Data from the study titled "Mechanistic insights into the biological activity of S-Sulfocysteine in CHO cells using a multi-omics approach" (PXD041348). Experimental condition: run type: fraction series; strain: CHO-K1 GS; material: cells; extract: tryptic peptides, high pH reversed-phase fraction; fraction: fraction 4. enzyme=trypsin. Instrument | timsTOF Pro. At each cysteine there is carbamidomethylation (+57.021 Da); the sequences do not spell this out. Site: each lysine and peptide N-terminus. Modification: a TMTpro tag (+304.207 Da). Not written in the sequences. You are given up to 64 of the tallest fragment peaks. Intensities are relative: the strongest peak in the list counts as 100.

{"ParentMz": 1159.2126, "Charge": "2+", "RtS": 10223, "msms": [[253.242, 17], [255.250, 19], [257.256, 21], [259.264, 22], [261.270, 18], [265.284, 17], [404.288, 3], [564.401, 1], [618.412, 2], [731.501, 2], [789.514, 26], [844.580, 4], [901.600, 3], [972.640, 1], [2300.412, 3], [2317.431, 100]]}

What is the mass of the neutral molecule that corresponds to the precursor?
2316.411 Da; that is (m/z − 1.00728) times 2.

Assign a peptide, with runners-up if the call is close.
VTILLGASQDLIPQLK - 99%

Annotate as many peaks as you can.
[(404.288, "b1"), (564.401, "y2"), (618.412, "b3"), (731.501, "b4"), (789.514, "y4"), (844.580, "b5"), (901.600, "b6"), (972.640, "b7"), (2317.431, "p")]

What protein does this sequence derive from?
Catechol O-methyltransferase (Comt, G3HEP7), residues 156 to 171.